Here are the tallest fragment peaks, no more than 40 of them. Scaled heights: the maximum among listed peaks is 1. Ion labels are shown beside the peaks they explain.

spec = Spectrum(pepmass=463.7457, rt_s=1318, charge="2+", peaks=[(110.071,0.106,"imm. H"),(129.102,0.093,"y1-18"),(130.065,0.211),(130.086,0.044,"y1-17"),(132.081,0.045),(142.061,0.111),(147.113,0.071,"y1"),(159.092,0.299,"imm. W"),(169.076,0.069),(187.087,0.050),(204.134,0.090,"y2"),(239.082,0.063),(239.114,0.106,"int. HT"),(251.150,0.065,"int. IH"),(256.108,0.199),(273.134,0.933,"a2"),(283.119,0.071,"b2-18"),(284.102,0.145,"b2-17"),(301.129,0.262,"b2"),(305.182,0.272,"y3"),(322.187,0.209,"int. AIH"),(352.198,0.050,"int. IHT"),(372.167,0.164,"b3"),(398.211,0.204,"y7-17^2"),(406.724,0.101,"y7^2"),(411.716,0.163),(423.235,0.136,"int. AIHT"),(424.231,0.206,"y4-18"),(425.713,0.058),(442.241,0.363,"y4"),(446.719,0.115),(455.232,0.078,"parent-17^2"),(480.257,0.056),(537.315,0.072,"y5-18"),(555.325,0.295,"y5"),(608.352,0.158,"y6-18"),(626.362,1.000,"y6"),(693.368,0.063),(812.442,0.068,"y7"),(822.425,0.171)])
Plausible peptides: {"NWAIHTGK": "99%"}
Mods: none | Theoretical neutral mass: 925.4770 Da | Precursor error: -0.2 ppm | Intensity explained: 80% | Bonds covered: 7 of 7 | Residues the ladder does not order: none

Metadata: Recorded for this sample: run type: standard. Peptide fragmentation: HCD. Material: synthetic peptides.